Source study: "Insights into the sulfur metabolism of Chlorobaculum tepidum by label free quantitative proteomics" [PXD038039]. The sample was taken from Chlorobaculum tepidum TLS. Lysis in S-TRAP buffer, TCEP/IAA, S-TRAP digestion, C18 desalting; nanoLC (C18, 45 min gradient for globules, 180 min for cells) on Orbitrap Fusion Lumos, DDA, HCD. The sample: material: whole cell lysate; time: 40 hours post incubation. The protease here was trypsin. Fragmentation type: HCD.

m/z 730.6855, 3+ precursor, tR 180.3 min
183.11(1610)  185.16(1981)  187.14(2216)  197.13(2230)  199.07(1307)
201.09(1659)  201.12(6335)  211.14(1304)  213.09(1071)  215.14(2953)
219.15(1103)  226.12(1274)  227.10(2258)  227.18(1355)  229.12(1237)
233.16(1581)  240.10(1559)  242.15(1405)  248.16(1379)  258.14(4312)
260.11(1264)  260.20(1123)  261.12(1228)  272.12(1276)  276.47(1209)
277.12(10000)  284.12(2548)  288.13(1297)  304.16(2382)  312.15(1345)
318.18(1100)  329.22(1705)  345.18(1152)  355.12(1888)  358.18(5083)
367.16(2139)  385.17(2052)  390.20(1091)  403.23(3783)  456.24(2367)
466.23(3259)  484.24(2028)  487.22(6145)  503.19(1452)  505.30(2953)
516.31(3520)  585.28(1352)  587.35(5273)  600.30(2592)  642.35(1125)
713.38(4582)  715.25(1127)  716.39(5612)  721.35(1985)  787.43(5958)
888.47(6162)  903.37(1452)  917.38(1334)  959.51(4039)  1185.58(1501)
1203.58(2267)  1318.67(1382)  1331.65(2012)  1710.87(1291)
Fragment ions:
* 304.16 = y2
* 403.23 = y3
* 516.31 = y4
* 587.35 = y5
* 716.39 = y6
* 787.43 = y7
* 888.47 = y8
* 959.51 = y9
* 1203.58 = y11
* 1331.65 = y12
* 358.18 = b3
* 487.22 = b4
* 600.30 = b5
* 1185.58 = y11-H2O
* 721.35 = y13-H2O++
* 183.11 = a2
* 272.12 = int AEA
* 390.20 = int FEI
* 503.19 = int MQQD
Best match: (pyro)-QVFEIMQQDEATAEAIVER, probability 99%
PTMs: cyclisation to pyroglutamate on the N-terminus
Calculated mass: 2189.0310 Da
Mass error: +1.7 ppm
Explained intensity: 41%
Bond coverage: 13 of 18
Protein's organism: Chlorobaculum tepidum
Precursor neutral mass: 2189.035 Da